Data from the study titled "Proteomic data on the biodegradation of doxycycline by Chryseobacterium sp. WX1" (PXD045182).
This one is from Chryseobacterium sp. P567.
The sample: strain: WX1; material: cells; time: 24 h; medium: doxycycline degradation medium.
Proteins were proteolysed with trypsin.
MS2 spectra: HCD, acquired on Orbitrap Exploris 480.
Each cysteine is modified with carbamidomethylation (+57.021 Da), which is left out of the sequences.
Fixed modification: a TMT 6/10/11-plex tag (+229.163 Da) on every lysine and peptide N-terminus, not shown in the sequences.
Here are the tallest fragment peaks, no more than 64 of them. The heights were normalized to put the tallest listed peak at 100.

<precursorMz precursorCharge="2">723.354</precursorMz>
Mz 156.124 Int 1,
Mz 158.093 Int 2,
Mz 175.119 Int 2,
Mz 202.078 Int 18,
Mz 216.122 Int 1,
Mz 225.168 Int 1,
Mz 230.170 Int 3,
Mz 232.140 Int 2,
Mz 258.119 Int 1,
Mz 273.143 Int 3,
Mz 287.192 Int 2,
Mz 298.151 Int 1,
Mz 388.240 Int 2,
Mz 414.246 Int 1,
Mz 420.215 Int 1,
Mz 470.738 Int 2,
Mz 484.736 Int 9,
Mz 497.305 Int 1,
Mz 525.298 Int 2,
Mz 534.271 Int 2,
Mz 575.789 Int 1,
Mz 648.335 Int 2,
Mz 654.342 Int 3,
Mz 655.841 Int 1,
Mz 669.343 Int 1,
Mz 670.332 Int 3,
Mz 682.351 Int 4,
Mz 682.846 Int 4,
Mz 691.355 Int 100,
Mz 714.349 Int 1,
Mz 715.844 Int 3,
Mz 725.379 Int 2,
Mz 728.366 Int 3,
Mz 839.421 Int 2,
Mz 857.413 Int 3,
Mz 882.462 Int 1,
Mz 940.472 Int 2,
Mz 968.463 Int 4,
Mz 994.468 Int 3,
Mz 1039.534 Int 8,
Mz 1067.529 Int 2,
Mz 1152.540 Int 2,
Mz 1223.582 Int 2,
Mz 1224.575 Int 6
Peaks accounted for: y(1) +R (175.119); y(2) +G (232.140); b(1) +G (287.192); b(2) +T (388.240); b(3) +H (525.298); b(4) +E (654.342); b(5) +A (725.379); b(6) +N (839.421); b(6)++ (420.215); b(7) +E (968.463); b(7)++ (484.736); b(8) +V (1067.529); b(8)++ (534.271); y(1)-NH3 (158.093); y(4)-CH4SO (414.246); y(7)-CH4SO (728.366); y(8)-CH4SO (857.413); y(9)-CH4SO (994.468); a(3) (497.305); a(7) (940.472); a(8) (1039.534); p-CH4SO++ (691.355); p-H2O++ (714.349); cleaved tag (230.170)
Match: GTHEANEVM[Oxidation]GR (0.99)
Modifications: oxidation on M9